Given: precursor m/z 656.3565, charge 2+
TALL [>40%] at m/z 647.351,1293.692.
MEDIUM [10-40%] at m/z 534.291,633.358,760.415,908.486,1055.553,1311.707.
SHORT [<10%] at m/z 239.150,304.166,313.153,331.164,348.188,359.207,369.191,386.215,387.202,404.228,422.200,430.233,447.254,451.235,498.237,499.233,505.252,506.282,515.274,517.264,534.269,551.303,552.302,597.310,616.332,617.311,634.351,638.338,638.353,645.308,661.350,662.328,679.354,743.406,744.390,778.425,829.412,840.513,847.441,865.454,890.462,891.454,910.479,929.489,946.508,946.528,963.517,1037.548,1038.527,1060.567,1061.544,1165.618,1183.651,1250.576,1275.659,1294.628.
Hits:
- QKFFQVSVNSK | high
Formula: C60H94N16O17
Monoisotopic mass: 1310.6983 Da
Mass error: +0.1 ppm
Intensity explained: 62%
Bond coverage: 9 of 10
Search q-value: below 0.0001
Neutral mass: 1310.698 Da
Matched peaks: 239.150 (b2-H2O), 331.164 (y3-NH3), 348.188 (y3), 386.215 (b3-H2O), 387.202 (b3-NH3), 404.228 (b3), 430.233 (y4-NH3), 447.254 (y4), 517.264 (y5-NH3), 534.269 (b4-NH3), 534.291 (y5), 551.303 (b4), 616.332 (y6-NH3), 633.358 (y6), 647.351 (parent-H2O²⁺), 661.350 (b5-H2O), 662.328 (b5-NH3), 679.354 (b5), 743.406 (y7-H2O), 744.390 (y7-NH3), 760.415 (b6-H2O), 778.425 (b6), 847.441 (b7-H2O), 865.454 (b7), 890.462 (y8-H2O), 891.454 (y8-NH3), 908.486 (y8), 946.508 (b8-H2O), 1037.548 (y9-H2O), 1038.527 (y9-NH3), 1055.553 (y9), 1060.567 (b9-H2O), 1061.544 (b9-NH3), 1165.618 (b10), 1183.651 (y10), 1311.707 (parent)

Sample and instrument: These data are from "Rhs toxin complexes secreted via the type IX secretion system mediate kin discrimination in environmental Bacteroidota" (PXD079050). The sample is from Chryseobacterium nematophagum. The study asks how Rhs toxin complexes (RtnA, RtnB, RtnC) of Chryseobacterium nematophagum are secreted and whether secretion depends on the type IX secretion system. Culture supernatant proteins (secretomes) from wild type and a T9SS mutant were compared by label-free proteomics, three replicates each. Experimental condition: material: culture supernatant (secreted proteins); genotype: wild type; time: overnight culture; extract: TCA precipitation. The digesting enzyme was trypsin. Source instrument: timsTOF HT.